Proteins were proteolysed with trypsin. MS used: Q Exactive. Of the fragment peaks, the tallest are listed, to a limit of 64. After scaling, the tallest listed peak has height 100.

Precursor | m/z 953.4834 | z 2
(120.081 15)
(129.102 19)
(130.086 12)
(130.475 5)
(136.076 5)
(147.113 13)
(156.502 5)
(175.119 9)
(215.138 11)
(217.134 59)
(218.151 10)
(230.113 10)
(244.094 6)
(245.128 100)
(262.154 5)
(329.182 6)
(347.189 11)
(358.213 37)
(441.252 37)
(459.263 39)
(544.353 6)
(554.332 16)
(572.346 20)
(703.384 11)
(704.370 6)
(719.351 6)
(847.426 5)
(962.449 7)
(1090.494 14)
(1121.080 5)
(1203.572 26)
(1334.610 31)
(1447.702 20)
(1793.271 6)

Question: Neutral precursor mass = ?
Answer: 1904.952 Da, the result of (m/z minus 1.00728) times 2.

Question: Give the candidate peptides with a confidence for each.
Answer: PFLTLMLQDQSGDIEAK 99%

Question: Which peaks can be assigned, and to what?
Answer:
ion	m/z
y1	147.113
y2	218.151
y3	347.189
y7	719.351
y8	847.426
y9	962.449
y10	1090.494
y11	1203.572
y12	1334.610
y13	1447.702
b2	245.128
b3	358.213
b4	459.263
b5	572.346
b6	703.384
y1-H2O	129.102
y1-NH3	130.086
y3-H2O	329.182
b4-H2O	441.252
b5-H2O	554.332
a2	217.134
a5	544.353
int. LT	215.138
int. QD	244.094
imm F	120.081